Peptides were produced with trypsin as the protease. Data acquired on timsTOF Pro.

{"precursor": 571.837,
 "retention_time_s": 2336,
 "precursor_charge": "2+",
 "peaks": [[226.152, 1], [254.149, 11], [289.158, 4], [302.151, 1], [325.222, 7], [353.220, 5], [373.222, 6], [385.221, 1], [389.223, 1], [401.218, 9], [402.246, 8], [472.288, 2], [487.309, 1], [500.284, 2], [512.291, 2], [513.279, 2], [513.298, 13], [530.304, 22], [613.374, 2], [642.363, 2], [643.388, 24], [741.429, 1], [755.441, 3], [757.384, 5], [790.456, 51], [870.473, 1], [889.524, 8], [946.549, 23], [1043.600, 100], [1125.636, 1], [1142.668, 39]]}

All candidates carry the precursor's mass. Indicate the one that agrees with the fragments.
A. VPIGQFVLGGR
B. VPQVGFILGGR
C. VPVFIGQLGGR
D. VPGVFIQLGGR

Option D: VPGVFIQLGGR. Matched fragment ions of the b and y series: 6 for A, 5 for B, 7 for C and 13 for D.

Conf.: 99%
Peak identities: y3 = 289.158, y4 = 402.246, y5 = 530.304, y6 = 643.388, y7 = 790.456, y8 = 889.524, y9 = 946.549, y10 = 1043.600, b3 = 254.149, b4 = 353.220, b5 = 500.284, b6 = 613.374, b7 = 741.429, y4-NH3 = 385.221, y5-NH3 = 513.279, a3 = 226.152, a4 = 325.222, a5 = 472.288, prec = 1142.668, int(PGVF) = 401.218, int(PGVFIQ) = 642.363